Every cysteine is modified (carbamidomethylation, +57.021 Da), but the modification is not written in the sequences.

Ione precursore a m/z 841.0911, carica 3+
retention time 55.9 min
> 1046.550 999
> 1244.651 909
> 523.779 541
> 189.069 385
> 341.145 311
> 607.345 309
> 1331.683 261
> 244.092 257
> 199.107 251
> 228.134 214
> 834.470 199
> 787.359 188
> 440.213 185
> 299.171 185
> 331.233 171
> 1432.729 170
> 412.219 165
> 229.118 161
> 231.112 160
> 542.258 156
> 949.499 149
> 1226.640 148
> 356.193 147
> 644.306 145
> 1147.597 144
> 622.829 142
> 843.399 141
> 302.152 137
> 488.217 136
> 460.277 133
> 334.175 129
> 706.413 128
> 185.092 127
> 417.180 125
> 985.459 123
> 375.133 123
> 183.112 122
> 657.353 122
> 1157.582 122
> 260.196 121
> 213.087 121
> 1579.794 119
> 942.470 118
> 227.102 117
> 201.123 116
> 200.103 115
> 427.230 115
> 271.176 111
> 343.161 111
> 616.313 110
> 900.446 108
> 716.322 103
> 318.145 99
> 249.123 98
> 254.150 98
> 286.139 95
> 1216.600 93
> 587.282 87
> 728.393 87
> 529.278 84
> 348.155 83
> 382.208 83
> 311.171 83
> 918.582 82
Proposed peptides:
1. GMLDAGVAGAVFTSPTPDQVFEAIK, probability 99%
Mods: none
Formula: C113H177N27O36S
Precursor error: -2.2 ppm
Intensity explained: 77%
Bonds covered: 19 of 24
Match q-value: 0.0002
Protein match: phosphoenolpyruvate--glycerone phosphotransferase (dhaK, F4LVR8)
Species: Tepidanaerobacter acetatoxydans
Observed mass: 2520.251 Da
Order not fixed by the main ion series: G1-M2, G6-V7, A8-A10, I24-K25
Ion assignments: 260.196 is y2; 331.233 is y3; 460.277 is y4; 607.345 is y5; 706.413 is y6; 834.470 is y7; 949.499 is y8; 1046.550 is y9; 523.779 is y9++; 1147.597 is y10; 1244.651 is y11; 622.829 is y11++; 1331.683 is y12; 1432.729 is y13; 1579.794 is y14; 189.069 is b2; 302.152 is b3; 417.180 is b4; 488.217 is b5; 644.306 is b7; 843.399 is b10; 942.470 is b11; 1226.640 is y11-H2O; 616.313 is a7; 185.092 is int SP; 199.107 is int PT; 200.103 is int AGA; 201.123 is int LD-CO; 213.087 is int PD; 228.134 is int QV; 229.118 is int LD; 231.112 is int FT-H2O; 244.092 is int DQ; 249.123 is int FT; 286.139 is int TSP; 299.171 is int AGVA; 341.145 is int PDQ; 343.161 is int DQV; 348.155 is int FEA; 440.213 is int PDQV; 587.282 is int PDQVF; 716.322 is int PDQVFE

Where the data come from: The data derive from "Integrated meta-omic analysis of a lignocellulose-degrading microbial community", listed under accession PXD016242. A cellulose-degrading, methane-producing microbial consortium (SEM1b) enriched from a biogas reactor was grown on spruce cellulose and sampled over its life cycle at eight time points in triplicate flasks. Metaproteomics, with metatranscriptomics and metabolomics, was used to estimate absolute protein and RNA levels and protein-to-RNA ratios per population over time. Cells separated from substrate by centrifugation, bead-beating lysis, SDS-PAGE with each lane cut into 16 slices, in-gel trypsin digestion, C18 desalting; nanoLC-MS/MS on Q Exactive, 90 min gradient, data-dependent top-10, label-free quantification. Sample details: organism: SEM1b microbial consortium (Ruminiclostridium thermocellum, Coprothermobacter proteolyticus, Methanothermobacter thermautotrophicus and others); material: cells from culture; medium: spruce cellulose medium; time: 18 h. Proteolysis was carried out with trypsin. Instrument = Q Exactive; fragmentation = HCD.